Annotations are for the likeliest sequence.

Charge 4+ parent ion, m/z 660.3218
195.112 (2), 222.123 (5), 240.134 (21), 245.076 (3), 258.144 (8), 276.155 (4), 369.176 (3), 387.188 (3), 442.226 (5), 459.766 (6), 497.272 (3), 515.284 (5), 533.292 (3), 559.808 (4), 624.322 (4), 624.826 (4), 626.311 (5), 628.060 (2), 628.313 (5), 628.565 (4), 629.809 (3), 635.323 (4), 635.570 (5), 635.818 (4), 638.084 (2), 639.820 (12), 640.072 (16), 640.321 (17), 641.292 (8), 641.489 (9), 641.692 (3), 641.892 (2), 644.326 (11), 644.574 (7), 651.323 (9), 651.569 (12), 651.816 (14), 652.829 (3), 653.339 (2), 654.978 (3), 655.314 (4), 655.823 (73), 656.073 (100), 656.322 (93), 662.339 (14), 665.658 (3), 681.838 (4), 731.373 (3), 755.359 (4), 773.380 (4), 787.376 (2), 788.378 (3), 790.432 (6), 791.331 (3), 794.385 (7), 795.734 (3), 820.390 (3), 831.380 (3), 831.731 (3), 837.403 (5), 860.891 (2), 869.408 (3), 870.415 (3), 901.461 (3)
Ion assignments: y2 +EK at 276.155; y4 +EK at 533.292; y5 +E at 662.339; y6 +K at 790.432; y7²⁺ +K at 459.766; y9²⁺ +AE at 559.808; y10²⁺ +E at 624.322; y11²⁺ +D at 681.838; y12²⁺ +V at 731.373; y14²⁺ +M[+15.9949]E at 869.408; y16³⁺ +EK at 665.658; y19³⁺ +KEE at 794.385; y20⁴⁺ +K at 628.060; b2 +EK at 258.144; b4 +KE at 515.284; b5 +E at 644.326; b6 +E at 773.380; b6²⁺ at 387.188; b7 +K at 901.461; b14²⁺ at 860.891; b19³⁺ at 788.378; b20³⁺ +E at 831.380; y13-NH3²⁺ at 787.376; b2-H2O at 240.134; b4-H2O at 497.272; b5-H2O at 626.311; b6-H2O at 755.359; b7-H2O²⁺ at 442.226; b10-H2O²⁺ at 629.809; prec-H2O⁴⁺ at 655.823; prec-NH3⁴⁺ at 656.073; internal DE at 245.076; y10²⁺ isotope at 624.826; y20⁴⁺ isotope at 628.313; y20⁴⁺ 2nd isotope at 628.565; prec-NH3⁴⁺ isotope at 656.322
Best candidate: EKKEEEKM[+15.9949]EVDEAEKKEEKEK
Posterior probability: 0.99
PTMs: oxidation on M8; Theoretical neutral mass: 2637.2691 Da; Error: -4.2 ppm; Share of listed intensity explained: 72%; Source protein: 26S proteasome non-ATPase regulatory subunit 1 (PSMD1, Q99460); Residues: 847-867; Protein's organism: Homo sapiens

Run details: Source species: Homo sapiens. SILAC-SPROX was used to compare protein folding stability between breast cancer cell lines, here MCF-7 and MDA-MB-231. Each run holds a mix of light- and heavy-labelled lysates from the two cell lines exposed to one chemical denaturant concentration before methionine oxidation. Three experimental replicates of 12 runs each were acquired. Recorded for this sample: method: SILAC-SPROX, Q Exactive; silac mixed cell lines: MCF-7 and MDA-MB-231. Proteins were cut into peptides with trypsin. Method used for fragmentation: HCD.